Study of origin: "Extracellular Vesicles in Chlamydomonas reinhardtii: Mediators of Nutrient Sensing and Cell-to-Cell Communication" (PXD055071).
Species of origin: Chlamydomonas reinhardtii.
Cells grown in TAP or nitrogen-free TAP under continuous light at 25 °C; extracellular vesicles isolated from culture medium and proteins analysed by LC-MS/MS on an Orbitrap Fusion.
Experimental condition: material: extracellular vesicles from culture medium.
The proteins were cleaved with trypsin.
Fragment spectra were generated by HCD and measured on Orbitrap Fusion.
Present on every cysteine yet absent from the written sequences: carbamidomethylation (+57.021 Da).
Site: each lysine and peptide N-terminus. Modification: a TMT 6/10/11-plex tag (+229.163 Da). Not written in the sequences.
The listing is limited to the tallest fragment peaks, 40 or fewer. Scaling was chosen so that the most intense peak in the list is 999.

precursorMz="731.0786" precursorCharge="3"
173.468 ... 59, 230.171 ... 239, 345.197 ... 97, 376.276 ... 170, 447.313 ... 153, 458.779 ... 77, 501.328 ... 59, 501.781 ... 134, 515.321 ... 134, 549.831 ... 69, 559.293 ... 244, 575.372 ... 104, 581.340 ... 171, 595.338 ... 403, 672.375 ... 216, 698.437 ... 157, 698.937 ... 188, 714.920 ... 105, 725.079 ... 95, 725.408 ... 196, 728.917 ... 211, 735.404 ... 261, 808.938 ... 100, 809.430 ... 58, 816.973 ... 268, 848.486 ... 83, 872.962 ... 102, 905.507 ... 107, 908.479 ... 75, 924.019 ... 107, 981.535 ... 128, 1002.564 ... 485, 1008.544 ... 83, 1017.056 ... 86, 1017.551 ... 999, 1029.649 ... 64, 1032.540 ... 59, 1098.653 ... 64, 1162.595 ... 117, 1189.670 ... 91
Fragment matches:
- y1, 376.28
- y2, 447.31
- y3, 575.37
- y4, 735.40
- y5, 848.49
- y6, 905.51
- y7, 1002.56
- y7++, 501.78
- y8, 1162.60
- y10++, 816.97
- y12++, 924.02
- b1, 345.20
- b3, 559.29
- b4++, 458.78
- b5++, 515.32
- b6, 1189.67
- b6++, 595.34
- b8++, 672.38
- b9++, 728.92
- b10++, 808.94
- b11++, 872.96
- b12++, 908.48
- prec-H2O+++, 725.08
- prec-NH3+++, 725.41
- whole tag, 230.17
Hits:
1. DVDKLCPGLCQAK	near certain
PTMs: only the fixed ones | Chemical formula: C86[13C]12H166N21[15N]3O27S2 | Share of listed intensity explained: 64% | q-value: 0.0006 | Protein match: Golgi apparatus protein 1 (CHLRE_12g512000v5, A0A2K3D2H8) | Precursor neutral mass: 2190.214 Da | Order taken from the database: V2-D3